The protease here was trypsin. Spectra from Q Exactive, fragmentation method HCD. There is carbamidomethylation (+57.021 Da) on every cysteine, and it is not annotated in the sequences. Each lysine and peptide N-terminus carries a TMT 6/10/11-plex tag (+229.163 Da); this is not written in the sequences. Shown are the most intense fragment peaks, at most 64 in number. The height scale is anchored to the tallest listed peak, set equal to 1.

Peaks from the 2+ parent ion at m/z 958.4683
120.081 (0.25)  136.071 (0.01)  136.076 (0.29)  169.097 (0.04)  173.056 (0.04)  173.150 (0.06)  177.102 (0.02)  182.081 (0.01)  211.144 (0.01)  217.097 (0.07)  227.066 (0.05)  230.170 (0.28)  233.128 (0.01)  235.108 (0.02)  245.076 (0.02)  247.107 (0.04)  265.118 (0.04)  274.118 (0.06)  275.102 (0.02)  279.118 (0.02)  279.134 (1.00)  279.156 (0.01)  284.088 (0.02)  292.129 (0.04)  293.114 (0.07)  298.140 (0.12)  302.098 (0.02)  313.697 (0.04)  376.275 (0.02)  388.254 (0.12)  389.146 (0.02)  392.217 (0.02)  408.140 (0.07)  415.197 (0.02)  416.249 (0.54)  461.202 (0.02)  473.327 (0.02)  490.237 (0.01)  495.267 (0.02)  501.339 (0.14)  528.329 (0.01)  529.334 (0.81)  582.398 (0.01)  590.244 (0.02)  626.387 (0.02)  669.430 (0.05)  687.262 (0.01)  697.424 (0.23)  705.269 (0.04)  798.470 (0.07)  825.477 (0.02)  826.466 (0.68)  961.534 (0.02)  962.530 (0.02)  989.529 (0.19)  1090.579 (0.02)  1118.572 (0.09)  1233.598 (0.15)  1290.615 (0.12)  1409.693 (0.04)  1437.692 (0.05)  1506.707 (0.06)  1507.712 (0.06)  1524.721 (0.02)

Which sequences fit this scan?
WLPAEYEDGFSLPY, probability 99%

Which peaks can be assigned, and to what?
182.081 y1
279.134 y2
392.217 y3
416.249 b1
529.334 b2
626.387 b3
697.424 b4
826.466 b5
989.529 b6
1118.572 b7
1233.598 b8
1290.615 b9
1437.692 b10
1524.721 b11
1506.707 b11-H2O
388.254 a1
501.339 a2
669.430 a4
798.470 a5
961.534 a6
1090.579 a7
1409.693 a10
169.097 internal-PA
173.056 internal-DG
211.144 internal-LP
217.097 internal-FS-H2O
227.066 internal-ED-H2O
235.108 internal-FS
245.076 internal-ED
265.118 internal-EY-CO
274.118 internal-GFS-H2O
275.102 internal-EY-H2O
284.088 internal-EDG-H2O
292.129 internal-GFS
293.114 internal-EY
298.140 internal-PAE
302.098 internal-EDG
408.140 internal-YED
461.202 internal-PAEY
590.244 internal-PAEYE
705.269 internal-PAEYED
120.081 imm F
136.076 imm Y
230.170 intact tag
962.530 a6 M+1
1507.712 b11-H2O M+1

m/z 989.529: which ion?
The peak at m/z 989.529 comes from b6, that is, the first 6 residues (WLPAEY), charge 1+.